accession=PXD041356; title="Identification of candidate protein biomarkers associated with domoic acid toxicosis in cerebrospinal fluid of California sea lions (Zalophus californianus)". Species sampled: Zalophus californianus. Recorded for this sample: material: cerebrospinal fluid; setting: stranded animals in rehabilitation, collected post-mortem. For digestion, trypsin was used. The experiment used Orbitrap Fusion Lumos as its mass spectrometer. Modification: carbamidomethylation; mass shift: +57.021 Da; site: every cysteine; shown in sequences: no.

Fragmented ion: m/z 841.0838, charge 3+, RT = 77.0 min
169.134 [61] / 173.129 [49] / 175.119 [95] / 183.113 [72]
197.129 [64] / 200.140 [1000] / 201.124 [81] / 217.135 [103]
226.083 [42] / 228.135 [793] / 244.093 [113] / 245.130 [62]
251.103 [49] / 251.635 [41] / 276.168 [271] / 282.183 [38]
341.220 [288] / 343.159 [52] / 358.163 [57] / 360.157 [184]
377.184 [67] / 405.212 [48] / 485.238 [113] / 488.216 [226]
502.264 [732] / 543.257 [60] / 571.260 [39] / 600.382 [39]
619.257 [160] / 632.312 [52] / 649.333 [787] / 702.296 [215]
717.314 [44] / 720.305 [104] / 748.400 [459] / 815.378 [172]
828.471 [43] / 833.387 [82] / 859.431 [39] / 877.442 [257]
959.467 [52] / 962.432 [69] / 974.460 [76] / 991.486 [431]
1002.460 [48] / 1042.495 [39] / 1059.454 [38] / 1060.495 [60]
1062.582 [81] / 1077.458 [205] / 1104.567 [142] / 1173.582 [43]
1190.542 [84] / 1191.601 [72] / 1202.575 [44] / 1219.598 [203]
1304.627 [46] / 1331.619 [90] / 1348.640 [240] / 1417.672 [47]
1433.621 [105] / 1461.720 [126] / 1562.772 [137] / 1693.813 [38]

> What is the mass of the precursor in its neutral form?
That works out to 2520.230 Da: (m/z − 1.00728) × 3.

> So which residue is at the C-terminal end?
Arginine, R.

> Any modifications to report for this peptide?
The answer is no.

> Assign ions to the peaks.
175.119	y1
276.168	y2
405.212	y3
502.264	y4
251.635	y4 2+
649.333	y5
748.400	y6
877.442	y7
991.486	y8
1104.567	y9
1219.598	y10
1348.640	y11
1461.720	y12
1562.772	y13
1693.813	y14
1042.495	y17 2+
228.135	b2
341.220	b3
959.467	b8
1417.672	b12
485.238	y4-NH3
859.431	y7-H2O
974.460	y8-NH3
1202.575	y10-NH3
1331.619	y11-NH3
200.140	a2
217.135	int PF-CO
244.093	int DQ
245.130	int PF
343.159	int DLN
358.163	int IED
360.157	int PFD
488.216	int PFDQ
619.257	int PFDQM
720.305	int PFDQMT

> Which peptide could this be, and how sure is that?
1. NIIPFDQMTIEDLNEVFPETR: 99%

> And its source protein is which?
ATP synthase peripheral stalk subunit d, mitochondrial (LOC113922775, A0A6P9FB45), residues 155 to 175 (other genes whose proteins hold it: 6).

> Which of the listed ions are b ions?
b2, b3, b8 and b12.